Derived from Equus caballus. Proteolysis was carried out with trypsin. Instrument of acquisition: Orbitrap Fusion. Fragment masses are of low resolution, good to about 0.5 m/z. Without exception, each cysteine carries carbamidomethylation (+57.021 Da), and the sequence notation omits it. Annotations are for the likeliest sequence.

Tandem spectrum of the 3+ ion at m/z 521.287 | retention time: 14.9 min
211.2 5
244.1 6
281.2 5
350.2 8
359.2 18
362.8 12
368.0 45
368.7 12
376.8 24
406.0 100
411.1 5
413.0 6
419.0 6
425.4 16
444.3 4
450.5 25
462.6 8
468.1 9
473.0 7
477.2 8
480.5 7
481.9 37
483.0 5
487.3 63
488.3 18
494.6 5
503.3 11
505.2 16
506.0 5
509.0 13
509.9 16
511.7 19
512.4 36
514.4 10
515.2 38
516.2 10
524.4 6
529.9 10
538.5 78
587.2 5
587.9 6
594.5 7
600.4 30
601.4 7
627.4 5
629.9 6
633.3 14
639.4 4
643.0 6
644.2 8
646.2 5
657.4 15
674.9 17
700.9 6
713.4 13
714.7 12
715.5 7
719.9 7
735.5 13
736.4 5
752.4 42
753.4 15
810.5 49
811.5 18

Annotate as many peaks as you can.
y4: 487.3
y4^2: 244.1
y5: 600.4
y7: 810.5
y7^2: 406.0
b6: 639.4
b7: 752.4
b7^2: 376.8
b8^2: 425.4
b9^2: 481.9
b10^2: 538.5
p-18^3: 515.2
y4 M+1: 488.3
y5 M+1: 601.4
b7 M+1: 753.4
y7 M+1: 811.5

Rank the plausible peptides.
HKDGSNLPILPSQR 99%

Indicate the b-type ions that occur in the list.
b6, b7, b8, b9 and b10.

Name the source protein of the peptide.
Myoferlin (MYOF, A0A9L0RZW6), residues 1306 to 1319.

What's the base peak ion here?
The peak at m/z 406.0 belongs to y7^2, i.e. the last 7 residues (PILPSQR), charge 2+.

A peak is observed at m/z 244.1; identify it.
The ion y4^2 gives the peak at m/z 244.1; it corresponds to the last 4 residues (PSQR), charge 2+.